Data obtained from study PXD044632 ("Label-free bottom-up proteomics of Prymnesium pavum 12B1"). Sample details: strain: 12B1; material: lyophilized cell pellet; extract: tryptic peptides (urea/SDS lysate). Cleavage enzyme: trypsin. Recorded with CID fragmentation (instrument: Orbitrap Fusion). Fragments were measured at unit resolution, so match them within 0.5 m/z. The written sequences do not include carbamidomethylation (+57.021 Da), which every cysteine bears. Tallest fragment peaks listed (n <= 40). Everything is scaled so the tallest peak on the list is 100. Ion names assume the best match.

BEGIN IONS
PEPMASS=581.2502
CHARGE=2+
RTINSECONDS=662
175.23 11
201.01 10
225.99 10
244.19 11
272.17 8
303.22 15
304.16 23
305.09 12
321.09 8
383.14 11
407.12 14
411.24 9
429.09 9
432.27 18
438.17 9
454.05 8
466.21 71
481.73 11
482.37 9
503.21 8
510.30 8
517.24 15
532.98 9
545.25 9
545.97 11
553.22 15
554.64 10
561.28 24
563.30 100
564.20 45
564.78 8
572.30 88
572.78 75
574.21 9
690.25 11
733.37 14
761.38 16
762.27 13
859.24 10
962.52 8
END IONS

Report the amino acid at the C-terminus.
Arginine [R].

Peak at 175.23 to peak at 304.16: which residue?
Between the peaks lies a gap of 128.93, matching glutamate (E), for which the residue mass is 129.04.

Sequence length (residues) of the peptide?
Its length is 10 residues.

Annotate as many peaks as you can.
175.23,y1 +R
304.16,y2 +E
432.27,y3 +Q
561.28,y4 +E
690.25,y5 +E
761.38,y6 +A
201.01,b2 +EA
272.17,b3 +A
383.14,b4-H2O
244.19,a3
572.30,p-H2O 2+

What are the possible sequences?
EAAEAEEQER (99%)